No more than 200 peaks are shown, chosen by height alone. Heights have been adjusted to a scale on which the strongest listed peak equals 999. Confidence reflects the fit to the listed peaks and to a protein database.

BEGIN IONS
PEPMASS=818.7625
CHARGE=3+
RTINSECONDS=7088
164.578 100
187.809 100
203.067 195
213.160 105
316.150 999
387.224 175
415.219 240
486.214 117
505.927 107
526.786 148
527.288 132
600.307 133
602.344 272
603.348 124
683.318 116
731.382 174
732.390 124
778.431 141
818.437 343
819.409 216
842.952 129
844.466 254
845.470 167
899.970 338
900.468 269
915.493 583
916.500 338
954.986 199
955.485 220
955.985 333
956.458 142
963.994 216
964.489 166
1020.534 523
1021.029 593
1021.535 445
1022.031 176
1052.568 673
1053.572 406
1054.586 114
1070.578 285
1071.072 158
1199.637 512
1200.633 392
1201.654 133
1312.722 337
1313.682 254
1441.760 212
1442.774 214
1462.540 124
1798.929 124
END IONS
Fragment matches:
* 602.34 = y5
* 731.38 = y6 +E
* 844.47 = y7 +L
* 915.49 = y8 +A
* 1052.57 = y9 +H
* 526.79 = y9++
* 1199.64 = y10 +F
* 1312.72 = y11 +L
* 1441.76 = y12 +E
* 1798.93 = y15 +DEL
* 899.97 = y15++
* 963.99 = y16++ +Q
* 1020.53 = y17++ +L
* 203.07 = b2 +SD
* 316.15 = b3 +L
* 415.22 = b4 +V
* 954.99 = y16-H2O++
* 387.22 = a4
* 213.16 = internal-LV
* 527.29 = y9++ isotope
* 603.35 = y5 isotope
* 732.39 = y6 isotope
* 845.47 = y7 isotope
* 900.47 = y15++ isotope
* 916.50 = y8 isotope
* 955.49 = y16-H2O++ isotope
* 955.99 = y16-H2O++ 2nd isotope
* 964.49 = y16++ isotope
* 1021.03 = y17++ isotope
* 1021.54 = y17++ 2nd isotope
* 1022.03 = y17++ 3rd isotope
* 1053.57 = y9 isotope
* 1200.63 = y10 isotope
* 1442.77 = y12 isotope
Shortlist:
  SDLVLQDELELFHALEAWLGR - high, 99%
PTMs: none
Formula: C112H172N28O34
Monoisotopic mass: 2453.2591 Da
Mass error: +2.7 ppm
Bond coverage: 13 of 20
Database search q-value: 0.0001
Stretches of unproven order: S1-D2, D7-L9, A17-R21

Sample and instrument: The sample was prepared from Rattus norvegicus. DSG-crosslinked tissue lysates immunoprecipitated (anti-Arc antibody or nanobody), SDS-PAGE, Coomassie-stained bands excised, in-gel trypsin digest; nanoLC C18 with Exploris 480, FAIMS (CV -45/-65 V), DDA. Cleavage enzyme: trypsin. Measured on Orbitrap Exploris 480 (HCD).